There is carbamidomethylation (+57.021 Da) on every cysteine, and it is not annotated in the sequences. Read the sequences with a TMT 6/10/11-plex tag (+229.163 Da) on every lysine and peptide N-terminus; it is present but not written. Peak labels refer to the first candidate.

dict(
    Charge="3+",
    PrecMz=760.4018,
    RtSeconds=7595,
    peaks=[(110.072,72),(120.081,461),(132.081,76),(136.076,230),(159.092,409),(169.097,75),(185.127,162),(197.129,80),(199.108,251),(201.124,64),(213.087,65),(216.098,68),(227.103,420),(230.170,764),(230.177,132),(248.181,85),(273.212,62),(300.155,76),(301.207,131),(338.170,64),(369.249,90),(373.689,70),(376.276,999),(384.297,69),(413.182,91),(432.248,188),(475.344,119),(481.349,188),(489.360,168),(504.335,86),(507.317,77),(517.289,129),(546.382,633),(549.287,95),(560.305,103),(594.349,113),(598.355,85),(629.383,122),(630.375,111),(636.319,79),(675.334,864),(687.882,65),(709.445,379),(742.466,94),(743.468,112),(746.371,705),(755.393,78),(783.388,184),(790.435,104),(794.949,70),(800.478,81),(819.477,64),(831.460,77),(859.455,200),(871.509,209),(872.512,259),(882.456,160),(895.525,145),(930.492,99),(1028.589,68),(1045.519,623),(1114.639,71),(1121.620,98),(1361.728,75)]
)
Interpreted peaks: [(376.276, "y1 +K"), (489.360, "y2 +I"), (546.382, "y3 +G"), (709.445, "y4 +Y"), (895.525, "y5 +W"), (1121.620, "y7 +PE"), (301.207, "b1 +A"), (432.248, "b2 +M"), (560.305, "b3 +Q"), (675.334, "b4 +D"), (746.371, "b5 +A"), (859.455, "b6 +L"), (930.492, "b7 +A"), (1045.519, "b8 +D"), (273.212, "a1"), (831.460, "a6"), (185.127, "int. AL"), (199.108, "int. PE-CO"), (227.103, "int. PE"), (300.155, "int. DAL"), (413.182, "int. PEW"), (136.076, "imm Y"), (159.092, "imm W"), (230.170, "whole tag")]
Sequences that fit:
* AMQDALADLPEWYGIK, 0.90
Mods: only the fixed ones | Chemical formula: C99[13C]8H165N21[15N]2O29S | Precursor mass error: -10.4 ppm | Bonds covered: 14 of 15 | Observed mass: 2278.184 Da | Residues the ladder does not order: P10-E11

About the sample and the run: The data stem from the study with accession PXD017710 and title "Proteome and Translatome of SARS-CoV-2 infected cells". Sample origin: Homo sapiens. Sample conditions: run type: fraction series; material: cells; fraction: 5. Proteins were digested with trypsin. Fragmentation: HCD; instrument: Q Exactive HF.